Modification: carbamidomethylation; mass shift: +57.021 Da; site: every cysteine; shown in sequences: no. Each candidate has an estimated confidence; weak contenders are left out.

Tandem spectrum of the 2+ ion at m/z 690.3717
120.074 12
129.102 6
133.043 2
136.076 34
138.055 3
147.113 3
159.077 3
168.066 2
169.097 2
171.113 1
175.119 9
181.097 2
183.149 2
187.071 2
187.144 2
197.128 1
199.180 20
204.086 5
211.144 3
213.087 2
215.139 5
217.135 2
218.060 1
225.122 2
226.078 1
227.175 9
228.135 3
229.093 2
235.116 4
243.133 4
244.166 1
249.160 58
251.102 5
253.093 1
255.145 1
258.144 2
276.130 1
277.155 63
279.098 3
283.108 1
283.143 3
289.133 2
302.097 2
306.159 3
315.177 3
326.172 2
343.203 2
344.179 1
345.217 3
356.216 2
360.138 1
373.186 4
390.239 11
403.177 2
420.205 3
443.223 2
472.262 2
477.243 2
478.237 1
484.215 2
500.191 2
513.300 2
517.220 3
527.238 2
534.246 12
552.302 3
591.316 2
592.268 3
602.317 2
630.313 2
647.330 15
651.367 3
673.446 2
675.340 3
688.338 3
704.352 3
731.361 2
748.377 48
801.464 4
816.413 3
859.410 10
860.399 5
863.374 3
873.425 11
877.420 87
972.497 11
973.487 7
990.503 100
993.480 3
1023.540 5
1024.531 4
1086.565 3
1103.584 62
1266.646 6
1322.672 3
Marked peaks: 175.119 is y(1) | 306.159 is y(2) | 420.205 is y(3) | 534.246 is y(4) | 647.330 is y(5) | 748.377 is y(6) | 877.420 is y(7) | 990.503 is y(8) | 1103.584 is y(9) | 552.302 is y(9)++ | 1266.646 is y(10) | 277.155 is b(2) | 390.239 is b(3) | 289.133 is y(2)-NH3 | 403.177 is y(3)-NH3 | 517.220 is y(4)-NH3 | 859.410 is y(7)-H2O | 860.399 is y(7)-NH3 | 972.497 is y(8)-H2O | 1086.565 is y(9)-NH3 | 249.160 is a(2) | 187.144 is internal TL-CO | 197.128 is internal TL-H2O | 199.180 is internal IL-CO | 215.139 is internal TL | 225.122 is internal LE-H2O | 227.175 is internal IL | 228.135 is internal LN | 229.093 is internal NN | 243.133 is internal LE | 326.172 is internal LET-H2O | 344.179 is internal LET | 356.216 is internal ILE | 443.223 is internal TLNN | 136.076 is immonium Y
Ranked matches:
1. LYILETLNNMR: firm, 99%
PTMs: none
Molecular formula: C61H102N16O18S
Monoisotopic mass: 1378.7279 Da
Error: +0.7 ppm
Backbone bonds with an ion: 10 of 10
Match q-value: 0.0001
Precursor neutral mass: 1378.729 Da
Residues the ladder does not order: none

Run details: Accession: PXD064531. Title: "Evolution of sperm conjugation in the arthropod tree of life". Experimental condition: organism: Cuerna striata; material: spermatostyles (pooled from several males); extract: SDS-PAGE gel slice, in-gel tryptic digest; fraction: gel slice 3. The digestion used trypsin. Recorded on Orbitrap Fusion Lumos.